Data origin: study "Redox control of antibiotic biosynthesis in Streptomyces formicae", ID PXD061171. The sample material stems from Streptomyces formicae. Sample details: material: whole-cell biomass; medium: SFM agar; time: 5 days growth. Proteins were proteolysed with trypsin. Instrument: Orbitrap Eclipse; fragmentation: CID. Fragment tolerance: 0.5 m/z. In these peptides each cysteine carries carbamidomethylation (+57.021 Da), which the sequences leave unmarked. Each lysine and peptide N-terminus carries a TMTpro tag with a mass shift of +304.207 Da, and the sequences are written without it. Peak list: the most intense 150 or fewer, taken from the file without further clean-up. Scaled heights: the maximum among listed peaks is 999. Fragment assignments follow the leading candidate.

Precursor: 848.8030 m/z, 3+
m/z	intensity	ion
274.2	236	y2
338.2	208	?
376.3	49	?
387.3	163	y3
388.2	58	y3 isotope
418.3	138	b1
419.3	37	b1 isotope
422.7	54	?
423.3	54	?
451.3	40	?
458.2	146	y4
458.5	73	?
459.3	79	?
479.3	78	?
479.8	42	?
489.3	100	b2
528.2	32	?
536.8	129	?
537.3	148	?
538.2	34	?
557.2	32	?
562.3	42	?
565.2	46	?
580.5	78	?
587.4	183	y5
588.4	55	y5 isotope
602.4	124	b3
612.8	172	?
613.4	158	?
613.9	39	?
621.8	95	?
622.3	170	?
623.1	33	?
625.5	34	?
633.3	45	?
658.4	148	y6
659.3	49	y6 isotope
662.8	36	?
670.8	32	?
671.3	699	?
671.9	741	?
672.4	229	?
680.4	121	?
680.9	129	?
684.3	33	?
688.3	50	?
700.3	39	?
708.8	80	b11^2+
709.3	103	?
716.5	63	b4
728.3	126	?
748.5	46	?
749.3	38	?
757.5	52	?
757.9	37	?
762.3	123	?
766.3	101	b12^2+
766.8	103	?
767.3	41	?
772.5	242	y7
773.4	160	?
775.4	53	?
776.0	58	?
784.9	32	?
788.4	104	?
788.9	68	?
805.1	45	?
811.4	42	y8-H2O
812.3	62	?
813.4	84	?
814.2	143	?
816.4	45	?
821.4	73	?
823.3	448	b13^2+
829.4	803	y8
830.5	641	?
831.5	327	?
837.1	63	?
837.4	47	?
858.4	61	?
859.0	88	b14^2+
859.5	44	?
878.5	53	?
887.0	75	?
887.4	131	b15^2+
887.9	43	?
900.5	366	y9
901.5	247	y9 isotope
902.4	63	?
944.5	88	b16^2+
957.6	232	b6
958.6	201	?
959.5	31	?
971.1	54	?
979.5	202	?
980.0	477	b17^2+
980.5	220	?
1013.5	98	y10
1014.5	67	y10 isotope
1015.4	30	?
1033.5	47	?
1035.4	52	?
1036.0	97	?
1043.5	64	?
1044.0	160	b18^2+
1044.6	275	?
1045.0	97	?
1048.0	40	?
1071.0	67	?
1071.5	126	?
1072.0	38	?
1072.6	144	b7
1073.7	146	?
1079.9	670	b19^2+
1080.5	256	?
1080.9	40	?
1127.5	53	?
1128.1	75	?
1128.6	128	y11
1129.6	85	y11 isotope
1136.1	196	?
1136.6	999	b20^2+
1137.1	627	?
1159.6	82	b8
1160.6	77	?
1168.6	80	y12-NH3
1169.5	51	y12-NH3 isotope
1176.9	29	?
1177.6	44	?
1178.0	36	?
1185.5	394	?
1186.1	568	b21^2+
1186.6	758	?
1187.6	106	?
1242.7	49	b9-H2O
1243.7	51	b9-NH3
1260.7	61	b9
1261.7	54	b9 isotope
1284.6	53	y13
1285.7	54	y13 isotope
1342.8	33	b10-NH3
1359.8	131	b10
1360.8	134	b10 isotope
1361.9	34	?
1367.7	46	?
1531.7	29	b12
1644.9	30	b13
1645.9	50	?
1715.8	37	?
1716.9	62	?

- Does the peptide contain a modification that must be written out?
  No.

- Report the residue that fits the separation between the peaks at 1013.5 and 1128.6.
  The difference is 115.1, which corresponds to aspartate (D), residue mass 115.0.

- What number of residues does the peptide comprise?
  22 residues long.

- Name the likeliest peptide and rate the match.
  - LALNQIDSTVGDLAGNAEAIVR: confident, 99%

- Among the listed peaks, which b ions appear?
  b1, b2, b3, b4, b6, b7, b8, b9, b10, b11, b12, b13, b14, b15, b16, b17, b18, b19, b20 and b21.